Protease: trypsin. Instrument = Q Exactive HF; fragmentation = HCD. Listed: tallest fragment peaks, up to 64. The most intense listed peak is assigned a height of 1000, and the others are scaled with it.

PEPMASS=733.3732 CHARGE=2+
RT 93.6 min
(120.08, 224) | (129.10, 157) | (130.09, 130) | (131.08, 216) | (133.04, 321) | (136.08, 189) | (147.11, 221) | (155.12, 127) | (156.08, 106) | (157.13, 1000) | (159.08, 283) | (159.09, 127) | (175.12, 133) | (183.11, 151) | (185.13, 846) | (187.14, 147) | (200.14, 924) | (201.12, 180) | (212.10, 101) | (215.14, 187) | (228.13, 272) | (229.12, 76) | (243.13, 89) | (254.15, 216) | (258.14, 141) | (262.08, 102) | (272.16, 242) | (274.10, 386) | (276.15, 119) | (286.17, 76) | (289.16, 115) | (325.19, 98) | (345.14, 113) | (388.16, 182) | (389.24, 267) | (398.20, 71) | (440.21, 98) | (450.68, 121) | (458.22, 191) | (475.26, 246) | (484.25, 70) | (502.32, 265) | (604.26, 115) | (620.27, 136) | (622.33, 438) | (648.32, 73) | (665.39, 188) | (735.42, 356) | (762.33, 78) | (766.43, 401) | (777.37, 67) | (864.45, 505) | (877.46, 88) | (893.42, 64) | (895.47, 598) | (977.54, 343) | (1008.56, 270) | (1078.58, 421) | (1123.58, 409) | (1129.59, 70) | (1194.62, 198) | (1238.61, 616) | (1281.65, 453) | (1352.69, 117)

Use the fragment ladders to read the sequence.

From precursor m/z 733.3732 and charge 2+, the neutral mass comes to 1464.732 Da.

Here is the y series, read from the C-terminus and starting from water plus a proton (19.018):
y1 175.12: +156.10 = R
y2 289.16: +114.04 = N
y4 475.26: +186.10 = a gap (could be S + V, in either order)
y5 622.33: +147.07 = F
y6 735.42: +113.09 = L/I
y7 864.45: +129.03 = E
y8 977.54: +113.09 = L/I
y9 1078.58: +101.04 = T
y10 1238.61: +160.03 = C(+57.02)
MH+ - last y ion: 227.13 = a gap (could be A + R, or L/I + N, or Q + V, in either order)

From the N-terminus, the b series, with one proton (1.007) as its origin:
b2 228.13: +227.12 = a gap (could be A + R, or L/I + N, or Q + V, in either order)
b3 388.16: +160.03 = C(+57.02)

So far the sequence reads <gap 227.12>C[+57.0215]TLELF<gap 186.10>NR, with masses in place of the unread parts. Each L may be isoleucine.

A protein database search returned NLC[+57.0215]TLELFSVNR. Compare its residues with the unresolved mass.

227.12: NL, 227.127 by calculation
186.10: SV, 186.100 by calculation
Calculated mass 1464.739 Da; observed 1464.732 Da.

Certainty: secure, 99%
Marked peaks: 200.14 a2 | 1238.61 y10 | 864.45 y7 | 622.33 y5 | 1078.58 y9 | 735.42 y6 | 977.54 y8 | 133.04 Imm-C(cam) | 228.13 b2 | 475.26 y4 | 120.08 Imm-F | 388.16 b3 | 175.12 y1 | 289.16 y2
Likely co-fragmented peptide: LASADIETYLLEK [z=2] - 147.11 y1 | 185.13 b2 | 272.16 b3 | 276.15 y2 | 389.24 y3 | 458.22 b5 | 502.32 y4 | 665.39 y5 | 766.43 y6 | 895.47 y7 | 1008.56 y8 | 1123.58 y9 | 1194.62 y10 | 1281.65 y11 | 1352.69 y12